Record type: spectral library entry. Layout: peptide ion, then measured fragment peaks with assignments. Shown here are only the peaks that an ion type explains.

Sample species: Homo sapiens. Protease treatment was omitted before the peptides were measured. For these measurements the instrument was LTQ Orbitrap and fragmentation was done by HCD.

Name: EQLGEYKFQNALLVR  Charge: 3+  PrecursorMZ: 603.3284
120.080		22 <immonium F>,
136.075		40 <immonium Y>,
171.112		9 <int(LG)>,
175.118		23 <y1>,
187.071		11 <int(GE)>,
240.097		62 <b2-H2O>,
241.081		13 <b2-NH3>,
258.107		31 <b2>,
274.186		12 <y2>,
292.164		28 <int(YK)>,
300.154		21 <int(LGE)>,
350.133		7 <int(GEY)>,
353.180		18 <b3-H2O>,
387.270		25 <y3>,
410.202		8 <b4-H2O>,
500.354		31 <y4>,
536.317		5 <y9-NH3^2+>,
544.831		26 <y9^2+>,
571.391		25 <y5>,
626.362		24 <y10^2+>,
685.433		44 <y6>,
710.885		8 <y12-NH3^2+>,
719.394		39 <y12^2+>,
775.936		26 <y13^2+>,
796.467		10 <y7-NH3>,
813.493		49 <y7>,
943.533		9 <y8-NH3>,
960.559		100 <y8>,
1088.653		18 <y9>
Match probability: 99%